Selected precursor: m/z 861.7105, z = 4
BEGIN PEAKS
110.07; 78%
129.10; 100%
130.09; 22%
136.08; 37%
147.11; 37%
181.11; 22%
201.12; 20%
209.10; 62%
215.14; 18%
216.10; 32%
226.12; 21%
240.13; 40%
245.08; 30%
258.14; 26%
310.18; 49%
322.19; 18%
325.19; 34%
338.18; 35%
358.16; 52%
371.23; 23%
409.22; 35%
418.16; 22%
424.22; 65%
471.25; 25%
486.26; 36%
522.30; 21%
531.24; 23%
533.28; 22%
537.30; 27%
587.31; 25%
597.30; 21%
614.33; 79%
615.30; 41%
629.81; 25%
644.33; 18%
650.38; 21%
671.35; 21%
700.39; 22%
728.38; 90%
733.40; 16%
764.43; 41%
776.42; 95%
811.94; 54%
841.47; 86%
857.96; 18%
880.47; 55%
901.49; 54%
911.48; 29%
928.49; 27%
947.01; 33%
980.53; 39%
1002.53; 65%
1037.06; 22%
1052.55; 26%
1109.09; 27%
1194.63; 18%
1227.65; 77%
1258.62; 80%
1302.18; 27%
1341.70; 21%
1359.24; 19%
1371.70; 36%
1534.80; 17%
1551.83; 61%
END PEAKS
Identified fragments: 110.07: H immonium, 129.10: y1-H2O, 130.09: y1-NH3, 136.08: Y immonium, 147.11: y1, 181.11: internal HA-CO, 201.12: internal LS, 209.10: internal HA, 216.10: internal SQ, 226.12: internal PQ, 240.13: b2-H2O, 245.08: internal DE, 258.14: b2, 310.18: y2, 322.19: internal IHA, 325.19: internal PLN, 338.18: internal SIH, 358.16: internal ELD, 371.23: b3, 409.22: internal SIHA, 418.16: internal SQSD, 424.22: y3, 471.25: internal LDEI, 486.26: b4, 537.30: y4, 587.31: y15+++, 597.30: b5-H2O, 614.33: y10++, 615.30: b5, 629.81: b11++, 650.38: y5, 671.35: y11++, 700.39: a6, 728.38: b6, 764.43: y6, 776.42: y13++, 811.94: y14++, 841.47: b7, 880.47: y15++, 901.49: y7, 911.48: b16++, 928.49: b8, 947.01: b17++, 980.53: y17++, 1002.53: y8, 1037.06: y18++, 1109.09: b20++, 1194.63: y21++, 1227.65: y10, 1258.62: b11, 1302.18: y23++, 1341.70: y11, 1371.70: b12, 1534.80: y13-NH3, 1551.83: y13
Peptide candidates: {"KELDEILSQSDIISIHAPLNPQTHNLINYK": 0.99}
Modified residues: none | Mass error: +0.9 ppm | Share of listed intensity explained: 93% | Measured neutral mass: 3442.813 Da

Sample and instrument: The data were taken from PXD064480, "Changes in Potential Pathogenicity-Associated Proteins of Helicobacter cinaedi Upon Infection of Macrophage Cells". This one is from Helicobacter cinaedi CCUG 18818 = ATCC BAA-847. Conditions of this sample: strain: ATCC BAA-847. Protease used: trypsin. Acquisition instrument: Q Exactive HF.